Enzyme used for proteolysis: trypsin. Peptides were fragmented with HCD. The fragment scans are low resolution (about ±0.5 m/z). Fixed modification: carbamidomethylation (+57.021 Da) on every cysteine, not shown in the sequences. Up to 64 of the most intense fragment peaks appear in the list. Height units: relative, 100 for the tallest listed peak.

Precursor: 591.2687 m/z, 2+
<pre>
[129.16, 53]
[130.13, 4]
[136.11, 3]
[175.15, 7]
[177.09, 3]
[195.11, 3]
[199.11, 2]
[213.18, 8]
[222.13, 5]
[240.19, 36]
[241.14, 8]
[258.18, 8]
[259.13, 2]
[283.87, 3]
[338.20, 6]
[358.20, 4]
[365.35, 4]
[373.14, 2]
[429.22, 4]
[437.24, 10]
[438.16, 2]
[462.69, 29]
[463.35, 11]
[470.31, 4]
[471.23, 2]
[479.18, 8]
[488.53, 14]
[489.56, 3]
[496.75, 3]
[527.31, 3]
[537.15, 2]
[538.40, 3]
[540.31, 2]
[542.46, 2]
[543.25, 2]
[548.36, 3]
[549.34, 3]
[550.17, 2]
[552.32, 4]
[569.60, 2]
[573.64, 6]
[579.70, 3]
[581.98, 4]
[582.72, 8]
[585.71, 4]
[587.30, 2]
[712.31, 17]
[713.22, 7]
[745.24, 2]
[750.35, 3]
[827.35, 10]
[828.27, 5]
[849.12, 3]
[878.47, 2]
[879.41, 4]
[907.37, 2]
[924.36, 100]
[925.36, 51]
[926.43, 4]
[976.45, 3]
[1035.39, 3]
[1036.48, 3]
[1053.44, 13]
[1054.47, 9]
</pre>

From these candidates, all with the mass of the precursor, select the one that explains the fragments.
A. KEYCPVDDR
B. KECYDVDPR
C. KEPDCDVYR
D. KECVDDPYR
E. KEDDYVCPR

C, which is KEPDCDVYR. Ion matches (b and y): 6 for A, 6 for B, 14 for C, 9 for D and 9 for E.

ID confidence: 99%
Fragment ions: 175.15 y1, 437.24 y3, 552.32 y4, 712.31 y5, 827.35 y6, 924.36 y7, 462.69 y7++, 1053.44 y8, 527.31 y8++, 258.18 b2, 470.31 b4, 745.24 b6, 907.37 y7-NH3, 1035.39 y8-H2O, 1036.48 y8-NH3, 240.19 b2-H2O, 136.11 imm(Y), 438.16 y3 isotope, 713.22 y5 isotope, 828.27 y6 isotope, 925.36 y7 isotope, 1054.47 y8 isotope